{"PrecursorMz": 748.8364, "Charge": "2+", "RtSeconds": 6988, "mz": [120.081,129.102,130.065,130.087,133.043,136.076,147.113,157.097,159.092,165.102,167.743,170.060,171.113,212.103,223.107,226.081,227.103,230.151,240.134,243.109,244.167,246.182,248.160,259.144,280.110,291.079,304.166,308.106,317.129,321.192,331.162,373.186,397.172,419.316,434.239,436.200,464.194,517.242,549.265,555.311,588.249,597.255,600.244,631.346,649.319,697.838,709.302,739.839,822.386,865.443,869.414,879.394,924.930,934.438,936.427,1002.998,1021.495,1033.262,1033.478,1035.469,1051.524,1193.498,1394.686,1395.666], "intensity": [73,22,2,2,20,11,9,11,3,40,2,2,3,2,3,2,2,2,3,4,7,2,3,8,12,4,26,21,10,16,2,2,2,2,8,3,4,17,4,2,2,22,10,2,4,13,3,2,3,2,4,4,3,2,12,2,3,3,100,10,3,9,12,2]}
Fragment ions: y(9) (1033.478), imm(F) (120.081), b(3) (304.166), y(10)(2+) (597.255), a(2) (129.102), int. FC(cam) (308.106), imm(C(cam)) (133.043), y(9)(2+) (517.242), int. FC(cam)-28 (280.110), y(8) (936.427), b(2) (157.097), int. PGGLC(cam)D (600.244), y(10) (1193.498), y(1) (147.113), y(3) (434.239), b(4) (464.194), y(4) (549.265), y(7) (879.394), a(4) (436.200), int. GL (171.113), y(5) (709.302), y(2) (248.160), imm(W) (159.092), y(6) (822.386), prec-18(2+) (739.839), y(1)-17 (130.087), y(10)-18(2+) (588.249), y(2)-18 (230.151), int. PGG (212.103)
Putative peptide: GVFC(cam)PGGLC(cam)DWTK (99%)
Modifications: carbamidomethylation on C4 and carbamidomethylation on C9; Monoisotopic mass: 1495.6588 Da; Error: -0.4 ppm; Share of listed intensity explained: 68%; Protein match: A disintegrin and metalloproteinase with thrombospondin motifs 12 (ADAMTS12, P58397); Location: 1447-1459; Observed mass: 1495.658 Da

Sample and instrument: Organism(s): Homo sapiens. Sample conditions: strain: OVCAR433; material: exosomes from cell culture; health: epithelial ovarian cancer; method: Q Exactive LC-MS/MS. The digest was prepared with trypsin. Dissociation method: HCD.